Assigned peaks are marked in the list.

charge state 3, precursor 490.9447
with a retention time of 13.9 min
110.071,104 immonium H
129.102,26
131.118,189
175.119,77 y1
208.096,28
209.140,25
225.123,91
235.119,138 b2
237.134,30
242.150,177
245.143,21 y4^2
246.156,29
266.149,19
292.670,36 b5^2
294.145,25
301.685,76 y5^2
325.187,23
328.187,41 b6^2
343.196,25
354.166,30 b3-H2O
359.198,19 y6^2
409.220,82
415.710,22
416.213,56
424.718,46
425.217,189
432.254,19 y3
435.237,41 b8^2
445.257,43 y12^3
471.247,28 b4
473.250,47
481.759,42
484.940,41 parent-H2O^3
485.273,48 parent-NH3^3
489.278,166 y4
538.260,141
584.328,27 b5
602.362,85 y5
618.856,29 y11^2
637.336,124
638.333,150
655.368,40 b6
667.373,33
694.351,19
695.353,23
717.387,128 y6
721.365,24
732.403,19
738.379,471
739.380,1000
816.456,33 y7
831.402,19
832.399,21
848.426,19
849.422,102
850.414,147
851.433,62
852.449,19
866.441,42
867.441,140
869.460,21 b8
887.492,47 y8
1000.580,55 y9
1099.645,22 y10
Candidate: HPHVLAVDLGKER
How sure: 99%
PTMs: none; Monoisotopic mass: 1469.8103 Da; Error: +1.3 ppm; Matched intensity: 27%; Bonds covered: 11 of 12; Neutral mass: 1469.812 Da; Stretches of unproven order: K11-E12
Probably co-isolated: IQTVEYAR/2 at m/z 490.26, with b2 242.150, y2 246.156, b3 343.196, y3 409.220, y4 538.260, y6 738.379, y7 866.441

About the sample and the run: Sample origin: Akkermansia muciniphila ATCC BAA-835. Sample details: strain: MucT (ATCC BAA-835); material: cells; medium: basal medium; treatment: vehicle control; time: 21 h. Enzymatic digestion was performed using trypsin. Note that the data were acquired on Orbitrap Exploris 480 with HCD fragmentation.